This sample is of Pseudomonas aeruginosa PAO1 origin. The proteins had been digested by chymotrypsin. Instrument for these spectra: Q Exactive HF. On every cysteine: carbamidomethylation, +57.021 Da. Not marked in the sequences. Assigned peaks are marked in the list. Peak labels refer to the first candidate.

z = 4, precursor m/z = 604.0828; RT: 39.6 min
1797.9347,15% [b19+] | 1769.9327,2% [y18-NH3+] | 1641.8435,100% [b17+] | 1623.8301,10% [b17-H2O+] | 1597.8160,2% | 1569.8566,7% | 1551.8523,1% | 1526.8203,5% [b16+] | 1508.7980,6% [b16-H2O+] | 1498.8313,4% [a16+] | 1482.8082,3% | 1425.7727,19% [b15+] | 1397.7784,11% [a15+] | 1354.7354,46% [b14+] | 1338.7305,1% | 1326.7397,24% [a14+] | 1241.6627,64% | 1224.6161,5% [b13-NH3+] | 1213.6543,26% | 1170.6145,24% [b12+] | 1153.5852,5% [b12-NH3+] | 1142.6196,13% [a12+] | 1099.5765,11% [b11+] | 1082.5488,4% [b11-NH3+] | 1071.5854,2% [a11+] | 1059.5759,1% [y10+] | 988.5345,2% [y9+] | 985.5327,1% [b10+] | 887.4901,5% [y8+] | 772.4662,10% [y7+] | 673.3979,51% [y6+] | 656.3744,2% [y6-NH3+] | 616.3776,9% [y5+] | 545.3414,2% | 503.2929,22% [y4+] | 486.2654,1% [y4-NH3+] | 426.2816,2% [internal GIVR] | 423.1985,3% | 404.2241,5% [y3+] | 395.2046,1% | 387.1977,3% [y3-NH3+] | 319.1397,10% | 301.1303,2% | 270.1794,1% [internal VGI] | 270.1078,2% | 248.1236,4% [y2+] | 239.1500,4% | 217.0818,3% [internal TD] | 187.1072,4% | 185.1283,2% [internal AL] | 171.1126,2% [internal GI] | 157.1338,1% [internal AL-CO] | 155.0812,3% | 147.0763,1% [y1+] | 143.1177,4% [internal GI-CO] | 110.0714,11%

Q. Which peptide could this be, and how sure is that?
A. SGGIRRVAGMNAALATDVGIVRTQ (prob. 99%)

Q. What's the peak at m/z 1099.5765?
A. Assignment for m/z 1099.5765: b11+, i.e. the first 11 residues (SGGIRRVAGMN), charge 1+.

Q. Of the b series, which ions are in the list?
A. b10, b11, b12, b14, b15, b16, b17 and b19.

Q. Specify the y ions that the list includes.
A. y1, y2, y3, y4, y5, y6, y7, y8, y9 and y10.